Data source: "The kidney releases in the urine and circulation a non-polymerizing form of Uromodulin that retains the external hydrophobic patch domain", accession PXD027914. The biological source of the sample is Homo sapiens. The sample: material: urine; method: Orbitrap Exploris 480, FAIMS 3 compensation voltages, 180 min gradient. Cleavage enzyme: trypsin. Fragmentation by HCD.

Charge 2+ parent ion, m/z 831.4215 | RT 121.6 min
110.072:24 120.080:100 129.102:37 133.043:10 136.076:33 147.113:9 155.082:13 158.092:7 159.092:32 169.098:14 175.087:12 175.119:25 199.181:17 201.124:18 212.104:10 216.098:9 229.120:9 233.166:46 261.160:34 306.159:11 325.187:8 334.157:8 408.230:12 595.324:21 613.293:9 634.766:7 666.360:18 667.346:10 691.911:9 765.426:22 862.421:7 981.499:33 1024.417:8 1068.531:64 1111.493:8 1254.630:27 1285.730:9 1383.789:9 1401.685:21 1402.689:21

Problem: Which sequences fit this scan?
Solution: {"FIFWSSEVAGSLYR": "99%"}

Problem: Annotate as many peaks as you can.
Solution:
y1 175.119
y5 595.324
y6 666.360
y7 765.426
y9 981.499
y10 1068.531
y11 1254.630
y12 1401.685
b2 261.160
b3 408.230
y1-NH3 158.092
a2 233.166
SL internal 201.124
AGS internal 216.098
EV internal 229.120
FW-CO internal 306.159
FW internal 334.157
immonium F 120.080
immonium Y 136.076
immonium W 159.092
y12 isotope 1402.689

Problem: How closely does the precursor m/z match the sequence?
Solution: The computed m/z is 831.4197; the error is therefore +2.1 ppm.

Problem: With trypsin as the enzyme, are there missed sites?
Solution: Count: 0.